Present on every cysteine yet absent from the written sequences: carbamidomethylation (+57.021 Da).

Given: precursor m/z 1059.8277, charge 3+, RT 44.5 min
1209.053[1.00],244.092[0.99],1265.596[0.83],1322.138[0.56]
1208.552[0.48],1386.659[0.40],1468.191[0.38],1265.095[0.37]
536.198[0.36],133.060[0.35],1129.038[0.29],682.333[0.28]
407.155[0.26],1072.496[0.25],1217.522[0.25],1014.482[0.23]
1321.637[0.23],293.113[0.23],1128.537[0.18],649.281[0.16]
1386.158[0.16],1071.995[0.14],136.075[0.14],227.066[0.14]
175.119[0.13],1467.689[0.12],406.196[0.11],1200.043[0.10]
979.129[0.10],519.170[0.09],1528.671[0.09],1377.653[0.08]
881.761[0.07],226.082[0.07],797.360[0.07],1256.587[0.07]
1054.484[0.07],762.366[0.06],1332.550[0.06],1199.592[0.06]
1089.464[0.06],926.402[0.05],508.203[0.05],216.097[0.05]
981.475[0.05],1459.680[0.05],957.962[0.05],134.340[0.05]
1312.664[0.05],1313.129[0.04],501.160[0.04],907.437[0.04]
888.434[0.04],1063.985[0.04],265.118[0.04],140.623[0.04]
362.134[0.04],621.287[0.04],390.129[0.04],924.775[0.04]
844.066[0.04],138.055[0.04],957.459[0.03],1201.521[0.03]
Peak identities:
- 175.12: y1
- 682.33: y5
- 797.36: y6
- 926.40: y7
- 1089.46: y8
- 1217.52: y9
- 1332.55: y10
- 1528.67: y12
- 957.46: y15^2
- 1014.48: y16^2
- 1072.00: y17^2
- 1128.54: y18^2
- 1208.55: y19^2
- 1265.10: y20^2
- 1321.64: y21^2
- 1386.16: y22^2
- 1467.69: y23^2
- 244.09: b2
- 407.16: b3
- 536.20: b4
- 649.28: b5
- 762.37: b6
- 1200.04: y19-NH3^2
- 1256.59: y20-NH3^2
- 1313.13: y21-NH3^2
- 1377.65: y22-NH3^2
- 226.08: b2-H2O
- 227.07: b2-NH3
- 390.13: b3-NH3
- 519.17: b4-NH3
- 216.10: a2
- 508.20: a4
- 621.29: a5
- 265.12: YE-CO internal
- 293.11: YE internal
- 406.20: YEL internal
- 136.08: Imm-Y
- 957.96: y15^2 iso1
- 1072.50: y17^2 iso1
- 1129.04: y18^2 iso1
- 1209.05: y19^2 iso1
- 1265.60: y20^2 iso1
- 1322.14: y21^2 iso1
- 1386.66: y22^2 iso1
- 1468.19: y23^2 iso1
Possible sequences:
  DQYELLCLDNTRKPVDQYEDCYLAR	almost certain
Modifications: only the fixed ones | Formula: C136H209N37O47S2 | Theoretical neutral mass: 3176.4543 Da | Error: +2.2 ppm | Share of listed intensity explained: 89% | Cleavages seen: 17 of 24 | From protein: Serotransferrin (Tf, Q921I1) | Protein's organism: Mus musculus | Residues whose order the peaks leave open: D1-Q2, T11-K13, P14-V15, C21-A24

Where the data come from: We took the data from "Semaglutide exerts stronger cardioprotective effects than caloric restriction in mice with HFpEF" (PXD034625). Derived from Mus musculus. Sample details: material: blood plasma. Protease for the digest: trypsin. The fragmentation method was HCD.